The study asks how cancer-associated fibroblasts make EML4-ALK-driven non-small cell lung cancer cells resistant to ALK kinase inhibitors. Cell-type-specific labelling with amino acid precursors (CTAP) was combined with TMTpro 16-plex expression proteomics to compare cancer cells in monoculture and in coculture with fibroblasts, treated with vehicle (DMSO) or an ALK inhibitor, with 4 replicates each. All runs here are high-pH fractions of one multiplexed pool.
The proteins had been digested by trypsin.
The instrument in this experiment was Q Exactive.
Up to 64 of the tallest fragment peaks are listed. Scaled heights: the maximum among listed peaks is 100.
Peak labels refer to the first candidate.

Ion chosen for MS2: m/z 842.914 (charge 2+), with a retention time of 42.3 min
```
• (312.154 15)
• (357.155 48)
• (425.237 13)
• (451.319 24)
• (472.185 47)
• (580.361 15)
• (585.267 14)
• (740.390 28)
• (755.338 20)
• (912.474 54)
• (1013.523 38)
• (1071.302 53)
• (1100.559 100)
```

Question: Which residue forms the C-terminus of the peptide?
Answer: It is lysine (K).

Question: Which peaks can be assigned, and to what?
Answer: 451.319 y1 +K(tmtpro), 580.361 y2 +E, 740.390 y3 +C(cam), 912.474 y5 +AT, 1013.523 y6 +T, 1100.559 y7 +S, 357.155 b3 +C(cam)PV, 472.185 b4 +D, 585.267 b5 +L, 755.338 b7-H2O, 312.154 int(PVD), 425.237 int(PVDL)

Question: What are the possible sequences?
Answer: C(cam)PVDLSTATC(cam)EK(tmtpro)
How sure: 0.99
Alternative assignments: none

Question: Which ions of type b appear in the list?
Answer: b3, b4 and b5.

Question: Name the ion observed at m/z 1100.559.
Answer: What appears at m/z 1100.559 is y7, namely the last 7 residues (STATCEK), charge 1+.